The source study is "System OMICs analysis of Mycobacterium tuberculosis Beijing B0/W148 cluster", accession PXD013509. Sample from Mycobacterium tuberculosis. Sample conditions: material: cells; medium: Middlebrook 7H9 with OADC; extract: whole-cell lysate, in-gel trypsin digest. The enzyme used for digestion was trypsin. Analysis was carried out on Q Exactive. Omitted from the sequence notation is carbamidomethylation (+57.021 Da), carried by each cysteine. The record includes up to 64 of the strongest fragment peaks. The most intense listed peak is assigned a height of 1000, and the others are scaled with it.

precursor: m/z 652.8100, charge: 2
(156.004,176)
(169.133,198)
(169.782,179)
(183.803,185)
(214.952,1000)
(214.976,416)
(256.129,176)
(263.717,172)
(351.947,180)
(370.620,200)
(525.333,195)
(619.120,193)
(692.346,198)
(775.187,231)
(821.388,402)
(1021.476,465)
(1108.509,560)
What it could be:
* VPSAEEMADSLR | 90%
PTMs: none; Formula: C53H89N15O21S; Theoretical neutral mass: 1303.6078 Da; Error: -1.8 ppm; Explained intensity: 39%; Bonds covered: 4 of 11; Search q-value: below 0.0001
Fragment annotation: y10 1108.509, y9 1021.476, y7 821.388, a2 169.133, y6 692.346, internal-PSA 256.129